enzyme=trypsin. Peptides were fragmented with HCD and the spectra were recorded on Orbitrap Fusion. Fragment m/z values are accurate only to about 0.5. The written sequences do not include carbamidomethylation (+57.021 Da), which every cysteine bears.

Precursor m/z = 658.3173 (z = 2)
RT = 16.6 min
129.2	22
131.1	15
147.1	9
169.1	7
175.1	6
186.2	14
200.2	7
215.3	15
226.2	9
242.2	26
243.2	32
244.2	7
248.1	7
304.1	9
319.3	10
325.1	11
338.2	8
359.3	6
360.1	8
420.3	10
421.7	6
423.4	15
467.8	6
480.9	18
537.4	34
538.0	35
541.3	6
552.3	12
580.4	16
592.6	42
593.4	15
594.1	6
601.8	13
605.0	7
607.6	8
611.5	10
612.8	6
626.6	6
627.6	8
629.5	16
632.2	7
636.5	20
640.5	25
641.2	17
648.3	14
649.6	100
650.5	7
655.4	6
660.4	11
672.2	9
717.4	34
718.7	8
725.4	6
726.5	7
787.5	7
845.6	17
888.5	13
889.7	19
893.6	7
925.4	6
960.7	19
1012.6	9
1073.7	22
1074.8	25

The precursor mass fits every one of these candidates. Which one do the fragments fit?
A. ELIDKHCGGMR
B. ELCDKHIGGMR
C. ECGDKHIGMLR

A (ELIDKHCGGMR).

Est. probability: 0.99
Identified fragments: 175.1 (y1), 420.3 (y4), 580.4 (y5), 717.4 (y6), 359.3 (y6++), 845.6 (y7), 423.4 (y7++), 960.7 (y8), 480.9 (y8++), 1073.7 (y9), 537.4 (y9++), 594.1 (y10++), 243.2 (b2), 338.2 (b3-H2O), 718.7 (b6-H2O), 215.3 (a2), 649.6 (p-H2O++)